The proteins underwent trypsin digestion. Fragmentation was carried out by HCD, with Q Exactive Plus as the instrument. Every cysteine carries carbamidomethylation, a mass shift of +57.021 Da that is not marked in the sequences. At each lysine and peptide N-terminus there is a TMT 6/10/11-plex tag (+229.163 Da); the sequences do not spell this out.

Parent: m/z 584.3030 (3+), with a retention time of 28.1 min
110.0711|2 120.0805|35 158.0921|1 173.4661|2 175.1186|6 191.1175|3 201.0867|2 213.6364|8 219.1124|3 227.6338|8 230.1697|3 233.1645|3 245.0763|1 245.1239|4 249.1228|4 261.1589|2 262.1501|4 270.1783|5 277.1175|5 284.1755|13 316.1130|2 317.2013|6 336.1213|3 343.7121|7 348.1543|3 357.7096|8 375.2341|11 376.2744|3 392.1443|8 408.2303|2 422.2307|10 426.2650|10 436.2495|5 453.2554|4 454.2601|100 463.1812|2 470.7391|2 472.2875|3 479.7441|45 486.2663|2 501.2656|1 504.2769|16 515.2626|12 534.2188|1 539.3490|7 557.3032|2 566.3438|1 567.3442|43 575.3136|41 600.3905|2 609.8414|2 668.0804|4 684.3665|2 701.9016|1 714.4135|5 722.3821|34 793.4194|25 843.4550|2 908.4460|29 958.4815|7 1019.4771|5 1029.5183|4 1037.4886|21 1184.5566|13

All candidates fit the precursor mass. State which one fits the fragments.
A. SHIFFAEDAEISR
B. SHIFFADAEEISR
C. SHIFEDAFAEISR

Choice C, SHIFEDAFAEISR.

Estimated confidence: 0.99
Marked peaks: {"175.1186": "y1 +R", "262.1501": "y2 +S", "375.2341": "y3 +I", "504.2769": "y4 +E", "575.3136": "y5 +A", "722.3821": "y6 +F", "793.4194": "y7 +A", "908.4460": "y8 +D", "1037.4886": "y9 +E", "1184.5566": "y10 +F", "317.2013": "b1 +S", "454.2601": "b2 +H", "227.6338": "b2++", "567.3442": "b3 +I", "284.1755": "b3++", "714.4135": "b4 +F", "357.7096": "b4++", "843.4550": "b5 +E", "422.2307": "b5++", "958.4815": "b6 +D", "479.7441": "b6++", "1029.5183": "b7 +A", "515.2626": "b7++", "158.0921": "y1-NH3", "245.1239": "y2-NH3", "486.2663": "y4-H2O", "557.3032": "y5-H2O", "1019.4771": "y9-H2O", "436.2495": "b2-H2O", "470.7391": "b6-H2O++", "426.2650": "a2", "539.3490": "a3", "191.1175": "internal-AF-CO", "201.0867": "internal-AE", "219.1124": "internal-AF", "233.1645": "internal-IF-CO", "245.0763": "internal-ED", "249.1228": "internal-FE-CO", "261.1589": "internal-IF", "277.1175": "internal-FE", "316.1130": "internal-EDA", "348.1543": "internal-FAE", "392.1443": "internal-FED", "463.1812": "internal-FEDA", "110.0711": "immonium H", "120.0805": "immonium F", "230.1697": "whole tag"}